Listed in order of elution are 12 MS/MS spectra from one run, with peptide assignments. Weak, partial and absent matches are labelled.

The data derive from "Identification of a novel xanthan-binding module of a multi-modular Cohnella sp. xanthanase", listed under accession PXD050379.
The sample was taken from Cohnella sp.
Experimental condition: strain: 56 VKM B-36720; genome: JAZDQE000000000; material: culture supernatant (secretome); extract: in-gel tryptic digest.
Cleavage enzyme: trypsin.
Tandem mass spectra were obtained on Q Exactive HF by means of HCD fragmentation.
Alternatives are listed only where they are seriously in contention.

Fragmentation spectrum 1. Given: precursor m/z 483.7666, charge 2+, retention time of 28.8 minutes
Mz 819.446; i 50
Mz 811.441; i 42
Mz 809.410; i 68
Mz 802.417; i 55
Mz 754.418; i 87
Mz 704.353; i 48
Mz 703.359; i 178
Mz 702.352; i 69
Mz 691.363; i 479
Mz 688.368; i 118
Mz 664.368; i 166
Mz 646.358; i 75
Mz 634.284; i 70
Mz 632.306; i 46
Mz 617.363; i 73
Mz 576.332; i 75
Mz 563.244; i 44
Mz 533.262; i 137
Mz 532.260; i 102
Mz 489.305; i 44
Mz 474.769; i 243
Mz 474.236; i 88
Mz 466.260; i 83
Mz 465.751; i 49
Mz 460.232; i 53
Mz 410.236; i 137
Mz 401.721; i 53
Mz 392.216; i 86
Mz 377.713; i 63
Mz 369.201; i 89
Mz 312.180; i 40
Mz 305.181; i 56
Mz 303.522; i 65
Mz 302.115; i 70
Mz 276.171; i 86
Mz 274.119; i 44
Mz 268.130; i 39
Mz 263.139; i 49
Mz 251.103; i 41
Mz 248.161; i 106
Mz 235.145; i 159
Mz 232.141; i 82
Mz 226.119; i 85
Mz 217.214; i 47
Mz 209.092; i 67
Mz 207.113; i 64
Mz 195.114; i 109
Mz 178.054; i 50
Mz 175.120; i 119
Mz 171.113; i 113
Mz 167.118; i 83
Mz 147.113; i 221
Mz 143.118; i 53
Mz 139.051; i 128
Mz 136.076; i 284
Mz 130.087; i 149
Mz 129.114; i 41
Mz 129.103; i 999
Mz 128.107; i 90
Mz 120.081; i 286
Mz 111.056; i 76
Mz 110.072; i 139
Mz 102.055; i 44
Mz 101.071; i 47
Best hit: FKDALSGTK
Confidence: secure
Not ruled out: nothing close
Mods: none; Calculated mass: 965.5182 Da; Matched intensity: 44%; Protein: Sugar ABC transporter substrate-binding protein (chvE, A0ABT6TLF7); Residues: 54-62
Fragment annotation: 120.081 imm. F, 129.103 y1-18, 130.087 y1-17, 147.113 y1, 248.161 y2, 276.171 b2, 305.181 y3, 392.216 y4, 401.721 y8-17^2+, 410.236 y8^2+, 474.769 p-18^2+, 576.332 y6, 691.363 y7, 702.352 b7-17, 802.417 b8-18, 819.446 y8

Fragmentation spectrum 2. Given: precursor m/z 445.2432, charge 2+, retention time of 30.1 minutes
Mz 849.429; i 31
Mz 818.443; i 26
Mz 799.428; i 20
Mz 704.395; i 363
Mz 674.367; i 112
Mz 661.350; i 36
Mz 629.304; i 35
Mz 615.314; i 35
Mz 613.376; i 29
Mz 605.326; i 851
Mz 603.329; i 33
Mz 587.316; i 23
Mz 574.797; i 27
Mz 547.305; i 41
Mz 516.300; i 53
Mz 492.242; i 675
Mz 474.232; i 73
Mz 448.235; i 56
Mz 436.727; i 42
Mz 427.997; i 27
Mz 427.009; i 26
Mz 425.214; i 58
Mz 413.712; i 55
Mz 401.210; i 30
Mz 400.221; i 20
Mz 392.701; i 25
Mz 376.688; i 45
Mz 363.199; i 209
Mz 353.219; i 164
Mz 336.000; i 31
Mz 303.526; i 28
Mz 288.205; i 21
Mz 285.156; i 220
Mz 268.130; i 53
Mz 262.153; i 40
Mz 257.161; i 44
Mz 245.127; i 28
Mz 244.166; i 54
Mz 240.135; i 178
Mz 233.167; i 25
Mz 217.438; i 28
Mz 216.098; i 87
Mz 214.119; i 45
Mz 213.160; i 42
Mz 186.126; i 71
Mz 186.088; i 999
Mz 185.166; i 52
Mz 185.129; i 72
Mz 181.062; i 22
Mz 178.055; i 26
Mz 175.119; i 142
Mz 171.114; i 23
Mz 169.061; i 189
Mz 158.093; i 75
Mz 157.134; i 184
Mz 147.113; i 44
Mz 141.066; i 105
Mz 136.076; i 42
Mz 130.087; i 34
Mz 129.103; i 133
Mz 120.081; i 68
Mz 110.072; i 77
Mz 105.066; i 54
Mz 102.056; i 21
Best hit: ANVLETSR
Confidence: secure
Not ruled out: nothing close
Mods: none; Calculated mass: 888.4665 Da; Matched intensity: 66%
Fragment annotation: 102.056 imm. E, 158.093 a2, 169.061 b2-17, 175.119 y1, 185.166 VL-28 internal, 186.088 b2, 186.126 NV-28 internal, 213.160 VL internal, 214.119 NV internal, 245.127 y2-17, 257.161 a3, 262.153 y2, 268.130 b3-17, 285.156 b3, 363.199 y3, 401.210 y7-17^2+, 436.727 p-17^2+, 474.232 y4-18, 492.242 y4, 587.316 y5-18, 605.326 y5, 704.395 y6, 818.443 y7

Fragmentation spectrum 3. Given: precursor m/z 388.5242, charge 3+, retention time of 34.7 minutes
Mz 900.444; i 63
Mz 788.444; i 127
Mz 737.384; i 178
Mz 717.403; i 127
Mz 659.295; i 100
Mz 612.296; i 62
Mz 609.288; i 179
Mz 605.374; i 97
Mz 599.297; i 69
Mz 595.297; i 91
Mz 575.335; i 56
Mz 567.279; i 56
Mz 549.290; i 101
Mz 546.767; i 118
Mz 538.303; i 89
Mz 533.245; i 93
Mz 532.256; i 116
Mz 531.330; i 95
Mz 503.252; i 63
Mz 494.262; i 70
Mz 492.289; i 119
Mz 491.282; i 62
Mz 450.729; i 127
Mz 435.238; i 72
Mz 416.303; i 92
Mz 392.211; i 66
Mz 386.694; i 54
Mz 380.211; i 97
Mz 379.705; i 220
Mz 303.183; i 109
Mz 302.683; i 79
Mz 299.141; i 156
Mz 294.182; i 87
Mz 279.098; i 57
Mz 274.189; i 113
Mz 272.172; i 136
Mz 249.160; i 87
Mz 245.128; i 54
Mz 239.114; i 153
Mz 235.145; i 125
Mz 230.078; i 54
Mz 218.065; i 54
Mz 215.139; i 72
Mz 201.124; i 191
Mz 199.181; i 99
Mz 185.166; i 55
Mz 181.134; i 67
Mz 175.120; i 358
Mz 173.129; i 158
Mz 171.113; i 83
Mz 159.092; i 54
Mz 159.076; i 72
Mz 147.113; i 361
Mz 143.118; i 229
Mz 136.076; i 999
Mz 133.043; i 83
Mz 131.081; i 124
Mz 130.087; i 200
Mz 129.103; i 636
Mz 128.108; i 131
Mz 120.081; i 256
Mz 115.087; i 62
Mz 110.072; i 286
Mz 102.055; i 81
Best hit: LYDLAM[+15.9949]EHR
Confidence: uncertain
Not ruled out: FPYFDM[+15.9949]SLK - outside chance
Fragment annotation under the best match: 102.055 imm. E, 110.072 imm. H, 136.076 imm. Y, 175.120 y1, 249.160 a2, 386.694 y6^2+, 595.297 y5-64, 659.295 y5

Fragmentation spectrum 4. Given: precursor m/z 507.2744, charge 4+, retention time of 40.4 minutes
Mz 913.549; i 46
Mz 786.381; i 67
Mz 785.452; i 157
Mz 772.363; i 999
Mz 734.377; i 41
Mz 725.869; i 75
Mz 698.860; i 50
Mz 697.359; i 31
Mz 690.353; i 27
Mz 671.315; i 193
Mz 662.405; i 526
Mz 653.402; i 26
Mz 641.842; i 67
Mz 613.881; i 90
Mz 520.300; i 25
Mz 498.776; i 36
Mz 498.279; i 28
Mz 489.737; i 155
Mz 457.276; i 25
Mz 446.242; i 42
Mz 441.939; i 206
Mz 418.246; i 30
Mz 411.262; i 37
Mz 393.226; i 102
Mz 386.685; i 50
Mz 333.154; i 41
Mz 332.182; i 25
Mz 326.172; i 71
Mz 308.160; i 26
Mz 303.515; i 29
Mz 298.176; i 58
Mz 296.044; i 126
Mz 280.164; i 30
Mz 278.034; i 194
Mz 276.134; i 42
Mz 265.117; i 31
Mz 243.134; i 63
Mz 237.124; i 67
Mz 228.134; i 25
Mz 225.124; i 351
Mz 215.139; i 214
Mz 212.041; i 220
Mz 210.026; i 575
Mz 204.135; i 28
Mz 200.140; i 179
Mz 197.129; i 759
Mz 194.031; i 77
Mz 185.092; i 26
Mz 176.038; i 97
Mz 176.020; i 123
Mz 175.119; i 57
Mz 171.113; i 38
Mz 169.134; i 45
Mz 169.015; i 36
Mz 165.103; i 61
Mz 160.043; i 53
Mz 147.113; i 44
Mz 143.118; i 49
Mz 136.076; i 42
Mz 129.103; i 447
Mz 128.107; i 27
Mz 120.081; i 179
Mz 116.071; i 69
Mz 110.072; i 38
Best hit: FQGIIANGGELTKHEVQGK
Confidence: probable
Not ruled out: nothing close
Mods: none; Calculated mass: 2025.0643 Da; Matched intensity: 15%; Protein: Small ribosomal subunit protein bS6 (rpsF, A0ABT6TRK2); Residues: 26-44
Fragment annotation: 110.072 imm. H, 120.081 imm. F, 129.103 y1-18, 147.113 y1, 204.135 y2, 276.134 b2, 333.154 b3, 418.246 a4, 446.242 b4, 520.300 y9^2+, 641.842 y12^2+, 690.353 y13-17^2+, 697.359 y6, 698.860 y13^2+, 725.869 y14-17^2+, 734.377 y14^2+

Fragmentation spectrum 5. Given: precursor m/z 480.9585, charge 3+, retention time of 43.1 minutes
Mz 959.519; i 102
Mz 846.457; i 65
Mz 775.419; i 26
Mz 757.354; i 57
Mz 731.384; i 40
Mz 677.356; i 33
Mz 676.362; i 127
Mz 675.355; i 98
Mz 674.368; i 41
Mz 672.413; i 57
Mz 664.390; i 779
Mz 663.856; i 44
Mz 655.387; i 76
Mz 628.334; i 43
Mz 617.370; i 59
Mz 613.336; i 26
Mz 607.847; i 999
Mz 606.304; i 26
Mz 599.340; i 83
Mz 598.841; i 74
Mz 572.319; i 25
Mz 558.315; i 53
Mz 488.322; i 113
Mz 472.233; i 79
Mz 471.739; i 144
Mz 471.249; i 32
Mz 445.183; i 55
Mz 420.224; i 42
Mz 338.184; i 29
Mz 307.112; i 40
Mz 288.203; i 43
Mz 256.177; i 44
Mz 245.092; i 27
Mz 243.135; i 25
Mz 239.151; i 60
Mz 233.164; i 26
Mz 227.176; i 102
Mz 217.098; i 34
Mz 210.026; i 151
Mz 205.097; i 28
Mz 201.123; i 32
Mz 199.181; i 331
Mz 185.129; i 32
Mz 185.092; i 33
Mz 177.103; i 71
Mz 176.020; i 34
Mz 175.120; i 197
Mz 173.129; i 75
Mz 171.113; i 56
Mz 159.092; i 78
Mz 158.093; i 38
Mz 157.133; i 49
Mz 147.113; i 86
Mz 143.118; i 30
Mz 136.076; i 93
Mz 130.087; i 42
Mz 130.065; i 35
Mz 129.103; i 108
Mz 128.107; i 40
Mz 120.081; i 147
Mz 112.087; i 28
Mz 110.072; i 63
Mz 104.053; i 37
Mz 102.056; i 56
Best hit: ILVRPSGTESLIR
Confidence: secure
Not ruled out: nothing close
Mods: none; Calculated mass: 1439.8460 Da; Matched intensity: 58%; Protein: Phosphoglucosamine mutase (glmM, A0ABT6T9H8); Residues: 407-419
Fragment annotation: 102.056 imm. E, 112.087 imm. R-17, 158.093 y1-17, 173.129 SL-28 internal, 175.120 y1, 185.092 PS internal, 199.181 a2, 201.123 SL internal, 227.176 b2, 233.164 b4-17^2+, 256.177 VR internal, 288.203 y2, 488.322 y4, 558.315 y10^2+, 598.841 y11-18^2+, 599.340 y11-18^2+ isotope, 607.847 y11^2+, 617.370 y5, 655.387 y12-18^2+, 664.390 y12^2+, 959.519 y9

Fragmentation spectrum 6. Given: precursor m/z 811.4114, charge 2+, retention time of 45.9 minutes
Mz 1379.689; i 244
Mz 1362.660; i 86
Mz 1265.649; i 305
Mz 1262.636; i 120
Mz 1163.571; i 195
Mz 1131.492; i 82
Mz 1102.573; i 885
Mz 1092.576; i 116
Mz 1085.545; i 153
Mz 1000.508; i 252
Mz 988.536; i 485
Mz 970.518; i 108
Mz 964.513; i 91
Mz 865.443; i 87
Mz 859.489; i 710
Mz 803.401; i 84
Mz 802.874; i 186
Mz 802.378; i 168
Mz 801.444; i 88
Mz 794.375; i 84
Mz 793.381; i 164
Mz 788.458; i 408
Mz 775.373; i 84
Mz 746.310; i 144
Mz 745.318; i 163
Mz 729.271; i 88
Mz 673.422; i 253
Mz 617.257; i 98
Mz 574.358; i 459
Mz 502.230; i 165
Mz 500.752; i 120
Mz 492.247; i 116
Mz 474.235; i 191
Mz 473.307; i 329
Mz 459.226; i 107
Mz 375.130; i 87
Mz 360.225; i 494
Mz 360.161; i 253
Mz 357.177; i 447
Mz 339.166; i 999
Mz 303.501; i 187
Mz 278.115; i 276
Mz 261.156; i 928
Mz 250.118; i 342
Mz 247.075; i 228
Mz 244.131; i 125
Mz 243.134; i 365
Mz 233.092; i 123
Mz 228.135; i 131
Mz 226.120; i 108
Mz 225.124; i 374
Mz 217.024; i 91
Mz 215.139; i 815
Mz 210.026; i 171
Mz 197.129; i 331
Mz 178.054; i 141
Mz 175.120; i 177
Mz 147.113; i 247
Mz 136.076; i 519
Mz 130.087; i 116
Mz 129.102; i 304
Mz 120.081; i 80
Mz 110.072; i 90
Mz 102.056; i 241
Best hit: ELNYNEADVTLVNK
Confidence: secure
Not ruled out: nothing close
Mods: none; Calculated mass: 1620.7995 Da; Matched intensity: 73%
Fragment annotation: 102.056 a1, 129.102 y1-18, 130.087 y1-17, 136.076 imm. Y, 147.113 y1, 215.139 a2, 225.124 b2-18, 228.135 LN internal, 243.134 b2, 244.131 y2-17, 250.118 NY-28 internal, 261.156 y2, 278.115 NY internal, 339.166 b3-18, 357.177 b3, 360.225 y3, 473.307 y4, 502.230 b4-18, 574.358 y5, 617.257 b5-17, 673.422 y6, 745.318 b6-18, 746.310 b6-17, 788.458 y7, 859.489 y8, 970.518 y9-18, 988.536 y9, 1085.545 y10-17, 1102.573 y10, 1131.492 b10-18, 1265.649 y11, 1362.660 y12-17, 1379.689 y12

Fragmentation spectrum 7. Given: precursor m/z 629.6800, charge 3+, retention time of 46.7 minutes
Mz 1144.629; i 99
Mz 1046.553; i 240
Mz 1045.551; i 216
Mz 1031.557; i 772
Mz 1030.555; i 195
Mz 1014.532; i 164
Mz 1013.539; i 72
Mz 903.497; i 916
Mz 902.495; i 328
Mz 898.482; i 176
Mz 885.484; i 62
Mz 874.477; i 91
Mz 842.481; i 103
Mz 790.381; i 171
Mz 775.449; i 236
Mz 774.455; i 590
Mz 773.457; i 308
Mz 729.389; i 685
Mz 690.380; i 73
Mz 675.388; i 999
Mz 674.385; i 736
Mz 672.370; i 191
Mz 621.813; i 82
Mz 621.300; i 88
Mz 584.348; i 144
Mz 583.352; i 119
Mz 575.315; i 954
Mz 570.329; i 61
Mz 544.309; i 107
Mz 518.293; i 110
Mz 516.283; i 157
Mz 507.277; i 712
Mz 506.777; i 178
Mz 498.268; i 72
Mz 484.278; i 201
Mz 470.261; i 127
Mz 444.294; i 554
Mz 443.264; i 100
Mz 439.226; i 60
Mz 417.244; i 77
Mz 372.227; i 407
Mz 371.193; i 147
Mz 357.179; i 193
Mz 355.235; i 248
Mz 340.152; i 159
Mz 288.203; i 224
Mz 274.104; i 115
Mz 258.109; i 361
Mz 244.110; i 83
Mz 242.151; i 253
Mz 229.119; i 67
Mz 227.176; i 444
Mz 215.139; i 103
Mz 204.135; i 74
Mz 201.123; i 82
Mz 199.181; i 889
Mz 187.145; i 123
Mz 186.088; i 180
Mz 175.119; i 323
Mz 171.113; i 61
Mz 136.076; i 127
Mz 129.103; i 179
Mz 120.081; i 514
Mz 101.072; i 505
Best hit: ANMTKPVVGFIGGATAPAGK
Confidence: secure
Not ruled out: nothing close
Mods: none; Calculated mass: 1886.0084 Da; Matched intensity: 18%; Protein: Succinate--CoA ligase [ADP-forming] subunit alpha (sucD, A0ABT6THC8); Residues: 233-252
Fragment annotation: 120.081 imm. F, 129.103 y1-18, 186.088 b2, 204.135 y2, 372.227 y4, 443.264 y5, 544.309 y6, 672.370 y8, 729.389 y9, 842.481 y10, 898.482 b9, 1045.551 b10, 1046.553 b10 isotope
Apparently also in the isolation window: ILQEVVGTEIR (2+), giving 175.119 y1, 227.176 b2, 288.203 y2, 355.235 b3, 417.244 y3, 484.278 b4, 518.293 y4, 575.315 y5, 674.385 y6, 773.457 y7, 902.495 y8, 1030.555 y9

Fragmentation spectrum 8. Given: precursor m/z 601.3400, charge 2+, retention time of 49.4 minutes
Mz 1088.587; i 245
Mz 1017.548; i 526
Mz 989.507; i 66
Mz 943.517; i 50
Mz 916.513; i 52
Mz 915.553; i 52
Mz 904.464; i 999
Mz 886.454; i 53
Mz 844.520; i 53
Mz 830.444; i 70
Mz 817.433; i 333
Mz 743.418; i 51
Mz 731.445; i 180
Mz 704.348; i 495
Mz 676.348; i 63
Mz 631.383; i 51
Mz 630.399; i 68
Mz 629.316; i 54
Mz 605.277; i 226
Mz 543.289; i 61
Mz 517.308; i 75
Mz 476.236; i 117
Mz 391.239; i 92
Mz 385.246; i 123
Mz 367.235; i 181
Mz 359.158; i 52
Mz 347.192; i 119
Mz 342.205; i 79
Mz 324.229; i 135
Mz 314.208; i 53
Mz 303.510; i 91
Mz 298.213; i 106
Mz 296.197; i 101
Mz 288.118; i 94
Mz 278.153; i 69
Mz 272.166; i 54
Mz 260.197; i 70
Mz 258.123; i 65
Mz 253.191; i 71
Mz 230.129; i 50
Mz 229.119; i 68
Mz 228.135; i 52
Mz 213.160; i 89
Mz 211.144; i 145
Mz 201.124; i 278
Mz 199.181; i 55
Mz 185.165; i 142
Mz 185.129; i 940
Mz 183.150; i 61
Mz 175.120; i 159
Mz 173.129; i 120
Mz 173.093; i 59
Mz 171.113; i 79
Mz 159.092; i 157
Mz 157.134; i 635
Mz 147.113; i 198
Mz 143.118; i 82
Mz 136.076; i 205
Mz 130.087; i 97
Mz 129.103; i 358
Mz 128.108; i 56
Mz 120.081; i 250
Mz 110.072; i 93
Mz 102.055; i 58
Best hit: IAISIVEEAEK
Confidence: secure
Not ruled out: nothing close
Mods: none; Calculated mass: 1200.6602 Da; Matched intensity: 68%; Protein: Cysteine synthase (cysK, A0ABT6TR73); Residues: 48-58
Fragment annotation: 102.055 imm. E, 129.103 y1-18, 130.087 y1-17, 147.113 y1, 157.134 a2, 173.129 IS-28 internal, 185.129 b2, 185.165 IV-28 internal, 201.124 IS internal, 213.160 IV internal, 229.119 VE internal, 296.197 ISI-18 internal, 298.213 b3, 314.208 ISI internal, 342.205 IVE internal, 347.192 y3, 367.235 b4-18, 385.246 b4, 476.236 y4, 605.277 y5, 704.348 y6, 817.433 y7, 886.454 y8-18, 904.464 y8, 1017.548 y9, 1088.587 y10

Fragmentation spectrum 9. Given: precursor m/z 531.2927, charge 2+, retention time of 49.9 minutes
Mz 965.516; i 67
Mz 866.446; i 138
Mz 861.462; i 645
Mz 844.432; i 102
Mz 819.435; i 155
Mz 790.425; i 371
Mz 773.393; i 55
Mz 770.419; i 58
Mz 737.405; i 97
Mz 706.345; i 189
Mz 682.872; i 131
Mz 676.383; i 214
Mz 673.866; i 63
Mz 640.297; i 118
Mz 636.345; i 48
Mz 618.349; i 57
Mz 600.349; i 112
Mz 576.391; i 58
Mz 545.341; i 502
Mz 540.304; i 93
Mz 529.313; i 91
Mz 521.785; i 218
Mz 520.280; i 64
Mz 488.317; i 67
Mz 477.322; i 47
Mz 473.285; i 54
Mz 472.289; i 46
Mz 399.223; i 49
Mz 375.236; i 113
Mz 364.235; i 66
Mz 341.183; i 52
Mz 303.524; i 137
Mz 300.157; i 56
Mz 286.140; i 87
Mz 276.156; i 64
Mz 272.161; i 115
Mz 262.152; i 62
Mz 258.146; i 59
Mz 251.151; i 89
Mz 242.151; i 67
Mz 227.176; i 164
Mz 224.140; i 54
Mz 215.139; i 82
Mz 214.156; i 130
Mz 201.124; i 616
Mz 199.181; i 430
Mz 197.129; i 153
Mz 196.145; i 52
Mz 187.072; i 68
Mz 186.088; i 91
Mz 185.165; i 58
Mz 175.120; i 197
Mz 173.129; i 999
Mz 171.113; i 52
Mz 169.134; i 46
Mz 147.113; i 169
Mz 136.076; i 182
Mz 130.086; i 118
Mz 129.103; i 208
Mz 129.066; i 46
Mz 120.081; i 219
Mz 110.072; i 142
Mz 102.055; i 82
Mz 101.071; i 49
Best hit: SLANMGLLSR
Confidence: secure
Not ruled out: nothing close
Mods: none; Calculated mass: 1060.5699 Da; Matched intensity: 52%; Protein: Uronate isomerase (uxaC, A0ABT6TUR9); Residues: 397-406
Fragment annotation: 171.113 GL internal, 173.129 a2, 175.120 y1, 186.088 AN internal, 199.181 LL-28 internal, 201.124 b2, 227.176 LL internal, 262.152 y2, 272.161 b3, 375.236 y3, 488.317 y4, 545.341 y5, 676.383 y6, 773.393 y7-17, 790.425 y7, 844.432 y8-17, 861.462 y8

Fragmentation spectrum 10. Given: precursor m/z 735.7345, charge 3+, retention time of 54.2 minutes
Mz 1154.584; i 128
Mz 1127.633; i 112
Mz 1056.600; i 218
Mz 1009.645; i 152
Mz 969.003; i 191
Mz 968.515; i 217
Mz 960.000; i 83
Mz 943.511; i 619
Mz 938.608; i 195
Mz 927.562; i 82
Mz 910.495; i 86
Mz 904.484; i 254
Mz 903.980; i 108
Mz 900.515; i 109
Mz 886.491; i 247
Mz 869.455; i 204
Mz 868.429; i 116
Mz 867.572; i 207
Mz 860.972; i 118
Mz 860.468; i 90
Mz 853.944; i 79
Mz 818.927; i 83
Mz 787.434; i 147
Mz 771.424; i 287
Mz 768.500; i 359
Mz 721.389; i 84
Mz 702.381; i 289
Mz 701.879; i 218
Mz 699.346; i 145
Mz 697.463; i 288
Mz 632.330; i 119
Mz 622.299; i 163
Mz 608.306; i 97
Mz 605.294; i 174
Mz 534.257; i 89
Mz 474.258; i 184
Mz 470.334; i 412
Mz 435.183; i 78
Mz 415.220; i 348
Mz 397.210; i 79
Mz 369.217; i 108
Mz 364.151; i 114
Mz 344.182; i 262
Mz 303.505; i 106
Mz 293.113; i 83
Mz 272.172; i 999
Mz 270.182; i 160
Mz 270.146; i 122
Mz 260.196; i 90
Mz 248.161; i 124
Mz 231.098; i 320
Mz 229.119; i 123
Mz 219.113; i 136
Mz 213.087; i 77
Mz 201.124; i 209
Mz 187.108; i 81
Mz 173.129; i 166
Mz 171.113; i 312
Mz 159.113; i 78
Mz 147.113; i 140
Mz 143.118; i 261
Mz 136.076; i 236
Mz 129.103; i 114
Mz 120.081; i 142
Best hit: GLVESFGIPFHHIPVTPETK
Confidence: probable
Not ruled out: nothing close
Mods: none; Calculated mass: 2204.1630 Da; Matched intensity: 25%; Protein: Formyltetrahydrofolate deformylase (purU, A0ABT6TK66); Residues: 146-165
Fragment annotation: 120.081 imm. F, 129.103 y1-18, 143.118 a2, 147.113 y1, 171.113 b2, 229.119 y4-17^2+, 248.161 y2, 270.182 b3, 364.151 ESF internal, 474.258 y4, 632.330 PFHHI internal, 701.879 y12^2+, 702.381 y12^2+ isotope, 771.424 y7, 860.468 y15^2+, 860.972 y15^2+ isotope, 903.980 y16^2+, 960.000 y17-17^2+

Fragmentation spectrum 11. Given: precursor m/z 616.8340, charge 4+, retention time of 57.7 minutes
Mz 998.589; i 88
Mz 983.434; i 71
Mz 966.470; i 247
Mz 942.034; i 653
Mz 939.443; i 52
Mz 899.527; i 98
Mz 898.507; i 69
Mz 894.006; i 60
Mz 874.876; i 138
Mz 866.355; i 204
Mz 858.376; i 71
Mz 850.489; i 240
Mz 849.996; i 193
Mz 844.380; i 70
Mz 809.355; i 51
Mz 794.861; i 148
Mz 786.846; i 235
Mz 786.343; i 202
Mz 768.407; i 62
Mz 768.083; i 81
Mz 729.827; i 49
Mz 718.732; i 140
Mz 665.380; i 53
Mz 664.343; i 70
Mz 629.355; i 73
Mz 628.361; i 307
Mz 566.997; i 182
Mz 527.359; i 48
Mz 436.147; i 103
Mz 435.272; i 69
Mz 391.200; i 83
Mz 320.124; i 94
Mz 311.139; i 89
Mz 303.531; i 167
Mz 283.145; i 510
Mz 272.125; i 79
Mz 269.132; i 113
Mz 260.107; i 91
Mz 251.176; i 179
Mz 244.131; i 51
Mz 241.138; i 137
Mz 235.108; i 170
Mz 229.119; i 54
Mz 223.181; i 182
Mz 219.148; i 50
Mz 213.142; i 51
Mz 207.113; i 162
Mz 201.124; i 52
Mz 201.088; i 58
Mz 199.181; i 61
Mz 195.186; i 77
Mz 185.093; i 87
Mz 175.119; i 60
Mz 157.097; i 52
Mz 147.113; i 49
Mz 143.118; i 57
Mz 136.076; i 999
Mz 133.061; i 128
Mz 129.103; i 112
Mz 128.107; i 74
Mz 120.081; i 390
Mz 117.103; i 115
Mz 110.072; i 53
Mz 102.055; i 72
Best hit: YFDGVPSPVKRPELVDMVIFR
Confidence: probable
Not ruled out: nothing close
Mods: none; Calculated mass: 2463.2984 Da; Matched intensity: 47%; Protein: Isocitrate dehydrogenase [NADP] (icd, A0ABT6TD27); Residues: 133-153
Fragment annotation: 102.055 imm. E, 120.081 imm. F, 129.103 GV-28 internal, 136.076 imm. Y, 157.097 GV internal, 175.119 y1, 185.093 PS internal, 272.125 DGV internal, 283.145 a2, 311.139 b2, 320.124 FDG internal, 435.272 y3, 566.997 y14^3+, 628.361 y16^3+, 665.380 y5, 718.732 y19^3+, 849.996 y14^2+, 942.034 y16^2+

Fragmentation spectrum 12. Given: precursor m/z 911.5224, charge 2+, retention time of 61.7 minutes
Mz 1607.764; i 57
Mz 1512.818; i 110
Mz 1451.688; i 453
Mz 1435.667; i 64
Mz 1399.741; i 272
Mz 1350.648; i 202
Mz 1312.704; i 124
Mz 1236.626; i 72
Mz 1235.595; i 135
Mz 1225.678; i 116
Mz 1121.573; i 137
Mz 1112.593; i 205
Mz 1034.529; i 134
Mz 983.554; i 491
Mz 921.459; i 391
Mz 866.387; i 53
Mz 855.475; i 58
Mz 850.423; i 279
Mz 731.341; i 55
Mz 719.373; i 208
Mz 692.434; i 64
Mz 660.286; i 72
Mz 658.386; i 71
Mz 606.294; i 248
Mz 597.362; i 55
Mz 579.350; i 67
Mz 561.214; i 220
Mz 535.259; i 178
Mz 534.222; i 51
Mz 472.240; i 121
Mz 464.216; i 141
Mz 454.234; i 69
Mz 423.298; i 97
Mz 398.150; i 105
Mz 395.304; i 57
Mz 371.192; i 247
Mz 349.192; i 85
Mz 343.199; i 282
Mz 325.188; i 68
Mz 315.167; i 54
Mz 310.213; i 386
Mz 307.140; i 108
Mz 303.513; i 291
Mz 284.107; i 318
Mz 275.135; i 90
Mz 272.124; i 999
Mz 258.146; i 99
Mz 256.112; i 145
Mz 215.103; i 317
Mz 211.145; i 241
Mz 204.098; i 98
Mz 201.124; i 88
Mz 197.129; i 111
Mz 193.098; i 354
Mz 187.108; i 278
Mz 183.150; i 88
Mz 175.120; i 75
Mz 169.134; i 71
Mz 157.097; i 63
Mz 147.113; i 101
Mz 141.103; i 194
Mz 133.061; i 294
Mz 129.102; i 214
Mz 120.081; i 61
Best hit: LPVISSLEPLDEAALVR
Confidence: secure
Not ruled out: nothing close
Mods: none; Calculated mass: 1821.0248 Da; Matched intensity: 32%; Protein: ATP-dependent Clp protease ATP-binding subunit ClpX (clpX, A0ABT6TDD7); Residues: 303-319
Fragment annotation: 175.120 y1, 183.150 a2, 211.145 b2, 272.124 EAA internal, 310.213 b3, 395.304 a4, 423.298 b4, 579.350 b6-18, 597.362 b6, 658.386 y6, 692.434 b7-18, 983.554 y9, 1112.593 y10, 1225.678 y11, 1312.704 y12, 1399.741 y13, 1512.818 y14